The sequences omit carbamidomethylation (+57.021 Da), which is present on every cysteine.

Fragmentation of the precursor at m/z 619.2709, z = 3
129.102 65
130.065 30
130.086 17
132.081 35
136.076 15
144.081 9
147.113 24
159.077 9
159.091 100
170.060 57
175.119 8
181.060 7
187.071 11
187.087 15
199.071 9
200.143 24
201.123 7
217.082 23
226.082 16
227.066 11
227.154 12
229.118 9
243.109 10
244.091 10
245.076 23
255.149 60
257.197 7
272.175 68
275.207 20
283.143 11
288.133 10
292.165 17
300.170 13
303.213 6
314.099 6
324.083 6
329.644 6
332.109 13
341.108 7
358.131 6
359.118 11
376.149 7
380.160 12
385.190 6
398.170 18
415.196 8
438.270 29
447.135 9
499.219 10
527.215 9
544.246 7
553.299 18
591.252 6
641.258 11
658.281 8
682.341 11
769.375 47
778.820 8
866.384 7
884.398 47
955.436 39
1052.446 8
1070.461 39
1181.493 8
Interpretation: WLDENQDADSEDYKK - 99%
PTMs: none | Chemical formula: C79H114N20O32 | Precursor error: +0.0 ppm | Share of listed intensity explained: 70% | Bonds covered: 12 of 14 | Protein: AAEL017349-PA (AaeL_AAEL017349, J9E9U8) | Observed mass: 1854.791 Da | Order not fixed by the main ion series: W1-L2, E4-N5
Interpreted peaks: imm(W) = 159.091; a2 = 272.175; y1-H2O = 129.102; y6 = 769.375; y7 = 884.398; y8 = 955.436; y9 = 1070.461; y3 = 438.270; y1 = 147.113; DE internal = 245.076; SE internal = 217.082; y2 = 275.207; y4 = 553.299; YK internal = 292.165; y1-NH3 = 130.086; EN-H2O internal = 226.082; imm(Y) = 136.076; b2 = 300.170; DSE internal = 332.109; y5 = 682.341; DA internal = 187.071; b5-NH3 = 641.258; DEN internal = 359.118; DE-H2O internal = 227.066; EN internal = 244.091; NQ internal = 243.109; DA-CO internal = 159.077; DSED internal = 447.135; SE-H2O internal = 199.071; LD internal = 229.118; b5 = 658.281; y10-NH3 = 1181.493; y13(2+) = 778.820; b3 = 415.196; y9-H2O = 1052.446; DEN-H2O internal = 341.108; y7-H2O = 866.384; LD-CO internal = 201.123; y2-H2O = 257.197; y10-NH3(2+) = 591.252; y6(2+) = 385.190; DSE-H2O internal = 314.099

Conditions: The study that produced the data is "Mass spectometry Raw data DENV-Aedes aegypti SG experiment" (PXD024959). Organisms in this study: Aedes aegypti and Dengue virus. The digestion used trypsin.